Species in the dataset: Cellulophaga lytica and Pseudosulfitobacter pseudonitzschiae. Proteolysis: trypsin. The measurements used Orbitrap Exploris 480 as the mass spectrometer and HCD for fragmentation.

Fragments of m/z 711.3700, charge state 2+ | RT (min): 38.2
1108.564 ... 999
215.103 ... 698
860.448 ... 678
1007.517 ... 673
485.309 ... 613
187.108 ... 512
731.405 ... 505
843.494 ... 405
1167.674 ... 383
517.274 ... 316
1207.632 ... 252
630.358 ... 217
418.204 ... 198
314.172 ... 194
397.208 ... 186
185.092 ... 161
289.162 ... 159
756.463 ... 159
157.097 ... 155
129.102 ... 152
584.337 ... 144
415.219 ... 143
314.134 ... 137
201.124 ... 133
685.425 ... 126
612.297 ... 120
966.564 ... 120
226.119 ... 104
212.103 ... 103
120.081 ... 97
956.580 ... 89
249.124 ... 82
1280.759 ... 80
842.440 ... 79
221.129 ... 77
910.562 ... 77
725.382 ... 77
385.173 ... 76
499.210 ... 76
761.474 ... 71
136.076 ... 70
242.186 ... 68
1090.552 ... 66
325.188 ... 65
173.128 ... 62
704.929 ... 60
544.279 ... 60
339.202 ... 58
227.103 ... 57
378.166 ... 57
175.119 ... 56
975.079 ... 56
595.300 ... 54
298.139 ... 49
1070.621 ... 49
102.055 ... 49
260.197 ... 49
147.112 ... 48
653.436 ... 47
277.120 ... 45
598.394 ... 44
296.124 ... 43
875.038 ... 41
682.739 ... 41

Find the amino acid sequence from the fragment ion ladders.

The precursor sits at m/z 711.3700 with charge 2+, so the neutral mass is 1420.725 Da.

y-ion ladder, read starting at the C-terminus, from H2O plus a proton (19.018):
y1 175.119: +156.101 = R
y2 289.162: +114.043 = N
y3 418.204: +129.042 = E
y4 517.274: +99.070 = V
y5 630.358: +113.084 = L/I
y6 731.405: +101.047 = T
y7 860.448: +129.043 = E
y8 1007.517: +147.069 = F
y9 1108.564: +101.047 = T
y10 1207.632: +99.068 = V
MH+ - last y ion: 214.10 = a mass that would fit D + V

Here is the b series, read from the N-terminus and starting from a proton (1.007):
b2 215.103: +214.096 = a mass that would fit D + V
b3 314.172: +99.069 = V
b4 415.219: +101.047 = T

Sequence with mass gaps: <214.096>VTFETLVENR. L stands for leucine or isoleucine, which have the same mass.

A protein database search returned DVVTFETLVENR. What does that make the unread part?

- DV: calculated 214.095, observed 214.096
Peptide mass: 1420.720 Da (calculated).

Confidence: confident
Fragment ions: 102.055 Imm-E; 120.081 Imm-F; 173.128 internal VT-CO; 175.119 y1; 187.108 a2; 201.124 internal VT; 215.103 b2; 221.129 internal TF-CO; 249.124 internal TF; 277.120 internal FE; 289.162 y2; 314.172 b3; 378.166 internal TFE; 397.208 b4-H2O; 415.219 b4; 418.204 y3; 517.274 y4; 544.279 b5-H2O; 630.358 y5; 731.405 y6; 842.440 y7-H2O; 860.448 y7; 1007.517 y8; 1090.552 y9-H2O; 1108.564 y9; 1207.632 y10
Further peaks fit a co-eluting peptide: SPEANIIKLPNISASIPQLK, charge 3, m/z 711.75; its peaks: 147.112 y1; 185.092 b2; 260.197 y2; 314.134 b3; 385.173 b4; 485.309 y4; 598.394 y5; 612.297 b6; 685.425 y6; 725.382 b7; 756.463 y7; 843.494 y8; 956.580 y9; 966.564 b9; 1070.621 y10; 1167.674 y11; 1280.759 y12